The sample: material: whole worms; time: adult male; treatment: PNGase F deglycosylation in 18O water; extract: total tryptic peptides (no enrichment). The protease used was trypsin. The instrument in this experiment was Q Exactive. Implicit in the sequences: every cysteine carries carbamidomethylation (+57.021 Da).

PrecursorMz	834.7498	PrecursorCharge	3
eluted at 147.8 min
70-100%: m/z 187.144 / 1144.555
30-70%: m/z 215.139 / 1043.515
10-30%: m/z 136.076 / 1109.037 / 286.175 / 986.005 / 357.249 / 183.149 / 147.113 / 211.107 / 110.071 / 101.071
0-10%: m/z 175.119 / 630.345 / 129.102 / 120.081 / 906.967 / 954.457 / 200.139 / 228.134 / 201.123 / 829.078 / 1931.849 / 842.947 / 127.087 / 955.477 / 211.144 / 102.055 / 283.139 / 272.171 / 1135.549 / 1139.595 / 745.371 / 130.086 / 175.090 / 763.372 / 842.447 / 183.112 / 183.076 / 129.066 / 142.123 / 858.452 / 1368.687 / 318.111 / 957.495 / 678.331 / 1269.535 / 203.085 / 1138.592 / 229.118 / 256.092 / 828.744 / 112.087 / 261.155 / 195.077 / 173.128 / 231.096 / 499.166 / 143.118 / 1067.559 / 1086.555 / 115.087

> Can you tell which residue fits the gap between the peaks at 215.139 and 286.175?
It works out to 71.036, which fits alanine (A) (residue mass 71.037).

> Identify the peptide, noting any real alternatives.
- TIAMDGTEGLVRGDEVIDTGDPIK [confident]

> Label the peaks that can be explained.
immonium E (102.055), immonium R-NH3 (112.087), y1-H2O (129.102), y1-NH3 (130.086), y1 (147.113), int. AM-CO (175.090), int. PI-CO (183.149), a2 (187.144), int. EV-CO (201.123), int. AM (203.085), int. EV-H2O (211.107), int. PI (211.144), b2 (215.139), int. EV (229.118), int. TE (231.096), b3 (286.175), int. AMD (318.111), y3 (357.249), y6 (630.345), y7 (745.371), y22^3 (763.372), p-H2O^3 (828.744), p-NH3^3 (829.078), y16^2 (842.447), y16^2+i (842.947), y8 (858.452), y17^2 (906.967), y18^2 (957.495), y19^2 (986.005), y20^2 (1043.515), y21^2 (1109.037), y22-H2O^2 (1135.549), y22^2 (1144.555)